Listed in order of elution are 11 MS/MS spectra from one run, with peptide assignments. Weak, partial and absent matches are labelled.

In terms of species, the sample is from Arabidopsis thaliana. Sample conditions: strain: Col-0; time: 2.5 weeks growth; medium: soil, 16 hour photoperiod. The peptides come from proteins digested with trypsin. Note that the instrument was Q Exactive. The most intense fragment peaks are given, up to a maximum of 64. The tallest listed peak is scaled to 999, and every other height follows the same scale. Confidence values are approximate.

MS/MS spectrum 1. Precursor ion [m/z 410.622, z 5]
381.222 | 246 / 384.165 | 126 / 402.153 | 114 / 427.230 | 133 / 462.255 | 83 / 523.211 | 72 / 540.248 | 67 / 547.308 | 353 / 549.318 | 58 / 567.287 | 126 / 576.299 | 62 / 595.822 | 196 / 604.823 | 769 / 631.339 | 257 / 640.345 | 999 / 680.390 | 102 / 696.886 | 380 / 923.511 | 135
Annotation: 381.222 y(3), 680.390 y(6), 923.511 y(8), 462.255 y(8)++, 547.308 y(10)++, 604.823 y(11)++, 640.345 y(12)++, 427.230 y(12)+++, 696.886 y(13)++, 549.318 y(5)-NH3, 595.822 y(11)-H2O++, 631.339 y(12)-H2O++, 540.248 b(6)-H2O
Match: EGQSVGVIADGIDKNGKPHK (90%)
PTMs: none
Cleavages seen: 7 of 19
Stretches of unproven order: E1-V7, G11-I12, D13-K14, N15-K17, P18-K20

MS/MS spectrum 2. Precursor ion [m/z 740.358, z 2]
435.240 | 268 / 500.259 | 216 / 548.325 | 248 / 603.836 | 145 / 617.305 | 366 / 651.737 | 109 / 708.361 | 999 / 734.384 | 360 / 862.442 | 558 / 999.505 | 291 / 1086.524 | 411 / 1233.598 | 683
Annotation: 435.240 y(3), 548.325 y(4), 734.384 y(6), 862.442 y(7), 999.505 y(8), 500.259 y(8)++, 1086.524 y(9), 1233.598 y(10), 617.305 y(10)++, 708.361 precursor-CH4SO++
Match: M[Oxidation]VFSHQGEIPYR (99%)
PTMs: oxidation on M1
Cleavages seen: 7 of 11
Stretches of unproven order: M1-V2, G7-E8, P10-R12

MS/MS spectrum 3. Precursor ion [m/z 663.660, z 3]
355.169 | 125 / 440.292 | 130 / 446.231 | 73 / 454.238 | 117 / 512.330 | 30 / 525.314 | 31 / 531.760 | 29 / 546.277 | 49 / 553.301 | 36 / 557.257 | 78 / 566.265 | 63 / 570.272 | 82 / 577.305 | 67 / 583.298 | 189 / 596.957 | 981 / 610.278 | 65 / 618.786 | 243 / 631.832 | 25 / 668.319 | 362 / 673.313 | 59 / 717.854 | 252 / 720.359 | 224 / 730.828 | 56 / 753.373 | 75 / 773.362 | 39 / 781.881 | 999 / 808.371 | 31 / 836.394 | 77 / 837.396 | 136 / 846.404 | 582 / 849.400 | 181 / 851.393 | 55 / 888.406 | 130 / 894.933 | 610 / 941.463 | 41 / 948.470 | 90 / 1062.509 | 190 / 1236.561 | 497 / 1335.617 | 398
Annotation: 583.298 y(5), 720.359 y(6), 849.400 y(7), 948.470 y(8), 1062.509 y(9), 531.760 y(9)++, 1236.561 y(10), 618.786 y(10)++, 668.319 y(11)++, 717.854 y(12)++, 753.373 y(13)++, 781.881 y(14)++, 846.404 y(15)++, 894.933 y(16)++, 596.957 y(16)+++, 773.362 y(14)-NH3++, 837.396 y(15)-H2O++, 553.301 int(PEGAVV)
Match: SIPEGAVVC[+71.0371]NVEHHVGDR (90%)

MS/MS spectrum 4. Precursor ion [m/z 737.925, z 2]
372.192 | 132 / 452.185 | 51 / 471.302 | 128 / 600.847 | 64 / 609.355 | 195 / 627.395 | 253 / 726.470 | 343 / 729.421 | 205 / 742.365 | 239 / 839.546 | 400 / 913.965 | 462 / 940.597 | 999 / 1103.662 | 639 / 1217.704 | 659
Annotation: 627.395 y(6), 726.470 y(7), 839.546 y(8), 940.597 y(9), 1103.662 y(10), 1217.704 y(11), 609.355 y(11)++, 372.192 b(4), 600.847 y(11)-NH3++
Match: SGINYTIVRPGGLK (90%)
PTMs: none
Cleavages seen: 6 of 13
Stretches of unproven order: S1-I3, R9-K14

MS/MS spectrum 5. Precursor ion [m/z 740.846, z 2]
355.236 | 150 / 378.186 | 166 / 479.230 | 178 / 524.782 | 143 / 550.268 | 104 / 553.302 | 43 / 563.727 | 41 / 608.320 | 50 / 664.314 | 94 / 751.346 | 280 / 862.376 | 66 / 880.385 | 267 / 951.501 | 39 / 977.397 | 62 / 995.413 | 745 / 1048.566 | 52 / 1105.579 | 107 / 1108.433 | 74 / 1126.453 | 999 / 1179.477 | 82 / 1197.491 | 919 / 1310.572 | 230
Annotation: 378.186 y(3), 479.230 y(4), 550.268 y(5), 664.314 y(6), 751.346 y(7), 880.385 y(8), 995.413 y(9), 1126.453 y(10), 563.727 y(10)++, 1197.491 y(11), 1310.572 y(12), 355.236 b(4), 862.376 y(8)-H2O, 977.397 y(9)-H2O, 1108.433 y(10)-H2O, 1179.477 y(11)-H2O
Match: GILAMDESNATC[+71.0371]GK (90%)

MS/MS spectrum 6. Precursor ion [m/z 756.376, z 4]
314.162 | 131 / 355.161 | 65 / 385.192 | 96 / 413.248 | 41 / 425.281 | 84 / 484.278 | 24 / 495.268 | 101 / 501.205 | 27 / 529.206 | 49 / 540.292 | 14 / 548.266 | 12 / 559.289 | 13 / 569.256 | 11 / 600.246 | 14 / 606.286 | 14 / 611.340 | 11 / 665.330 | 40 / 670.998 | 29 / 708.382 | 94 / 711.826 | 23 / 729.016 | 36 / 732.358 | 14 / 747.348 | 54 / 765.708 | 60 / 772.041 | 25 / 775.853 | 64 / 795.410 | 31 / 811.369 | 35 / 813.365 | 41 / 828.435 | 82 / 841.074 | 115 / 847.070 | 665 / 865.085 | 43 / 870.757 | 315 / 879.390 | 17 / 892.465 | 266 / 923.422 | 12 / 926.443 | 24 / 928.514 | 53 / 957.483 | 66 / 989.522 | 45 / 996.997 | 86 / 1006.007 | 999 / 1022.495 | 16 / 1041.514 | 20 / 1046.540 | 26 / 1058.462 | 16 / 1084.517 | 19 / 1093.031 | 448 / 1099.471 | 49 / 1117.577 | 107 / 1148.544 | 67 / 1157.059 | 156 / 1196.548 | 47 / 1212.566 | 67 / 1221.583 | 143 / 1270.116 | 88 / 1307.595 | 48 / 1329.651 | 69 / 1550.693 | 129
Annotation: 540.292 y(4), 708.382 y(6), 795.410 y(7), 892.465 y(8), 989.522 y(9), 495.268 y(9)++, 1046.540 y(10), 1117.577 y(11), 559.289 y(11)++, 1329.651 y(13), 665.330 y(13)++, 828.435 y(16)++, 957.483 y(18)++, 1006.007 y(19)++, 670.998 y(19)+++, 1093.031 y(20)++, 729.016 y(20)+++, 1157.059 y(21)++, 1221.583 y(22)++, 1270.116 y(23)++, 847.070 y(23)+++, 870.757 y(24)+++, 413.248 b(4), 484.278 b(5), 996.997 y(19)-H2O++, 1084.517 y(20)-NH3++, 1148.544 y(21)-NH3++, 1212.566 y(22)-H2O++, 355.161 int(PEQ), 529.206 int(PEQC[+71.0371])
Match: VDVVAPEQC[+71.0371]PEEGRLPDAGPPSPADHLR (90%)

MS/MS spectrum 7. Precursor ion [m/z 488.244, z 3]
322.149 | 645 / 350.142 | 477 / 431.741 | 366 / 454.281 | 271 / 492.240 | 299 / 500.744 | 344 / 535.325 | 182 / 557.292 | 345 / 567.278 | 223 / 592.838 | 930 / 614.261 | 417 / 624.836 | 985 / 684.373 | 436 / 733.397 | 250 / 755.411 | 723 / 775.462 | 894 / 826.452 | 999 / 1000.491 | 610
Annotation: 454.281 y(4), 684.373 y(6), 755.411 y(7), 826.452 y(8), 1000.491 y(9), 500.744 y(9)++, 557.292 y(10)++, 492.240 y(9)-NH3++
Match: YWLC[+71.0371]AATEHGIK (90%)

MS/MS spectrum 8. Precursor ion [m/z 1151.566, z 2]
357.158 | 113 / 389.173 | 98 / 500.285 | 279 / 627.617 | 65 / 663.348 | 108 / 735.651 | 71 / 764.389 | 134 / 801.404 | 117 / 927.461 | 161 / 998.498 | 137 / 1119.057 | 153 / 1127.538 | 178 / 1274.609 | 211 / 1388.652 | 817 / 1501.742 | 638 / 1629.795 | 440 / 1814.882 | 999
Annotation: 500.285 y(4), 663.348 y(5), 764.389 y(6), 927.461 y(7), 998.498 y(8), 1127.538 y(9), 1274.609 y(10), 1388.652 y(11), 1501.742 y(12), 1629.795 y(13), 1814.882 y(15), 357.158 b(3)-H2O
Match: LSC[+71.0371]LGQQINFEAYTYPVER (90%)

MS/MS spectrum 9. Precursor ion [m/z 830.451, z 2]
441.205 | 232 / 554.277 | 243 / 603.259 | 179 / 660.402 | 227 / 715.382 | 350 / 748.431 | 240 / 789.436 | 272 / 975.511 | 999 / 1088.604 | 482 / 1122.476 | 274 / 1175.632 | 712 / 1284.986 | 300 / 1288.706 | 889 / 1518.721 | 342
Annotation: 660.402 y(6), 789.436 y(7), 975.511 y(8), 1088.604 y(9), 1175.632 y(10), 1288.706 y(11), 554.277 b(5)-H2O
Match: EEILSIWETADIIK (90%)
PTMs: none
Cleavages seen: 6 of 13
Stretches of unproven order: E1-I3, T9-K14

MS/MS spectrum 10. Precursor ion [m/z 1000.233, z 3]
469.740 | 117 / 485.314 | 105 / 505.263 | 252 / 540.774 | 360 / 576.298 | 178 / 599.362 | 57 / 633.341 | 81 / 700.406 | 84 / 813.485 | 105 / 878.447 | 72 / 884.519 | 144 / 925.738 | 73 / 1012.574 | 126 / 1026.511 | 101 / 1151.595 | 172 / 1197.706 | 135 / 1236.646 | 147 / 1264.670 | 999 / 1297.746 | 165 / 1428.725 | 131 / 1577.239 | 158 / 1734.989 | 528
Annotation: 485.314 y(5), 599.362 y(6), 700.406 y(7), 813.485 y(8), 884.519 y(9), 1012.574 y(10), 1297.746 y(13), 1734.989 y(18), 469.740 b(9)++, 505.263 b(10)++, 540.774 b(11)++, 1151.595 b(12), 576.298 b(12)++, 1264.670 b(13)
Match: RPQEVGAAEAAALPVAGLTALQALTNPAGLK (90%)
PTMs: none
Cleavages seen: 12 of 30
Stretches of unproven order: R1-E9, P14-L18, T19-L21, P27-K31

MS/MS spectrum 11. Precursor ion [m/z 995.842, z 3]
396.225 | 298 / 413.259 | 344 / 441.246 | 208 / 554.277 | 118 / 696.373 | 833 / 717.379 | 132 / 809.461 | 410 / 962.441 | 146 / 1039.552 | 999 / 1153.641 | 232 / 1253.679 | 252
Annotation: 696.373 y(6), 809.461 y(7), 1039.552 y(9), 1253.679 y(11), 441.246 b(5), 396.225 y(7)-H2O++
Match: GLNGVPDVIEC[+71.0371]SYVQSTITELPFFASK (60%); or something else (40%)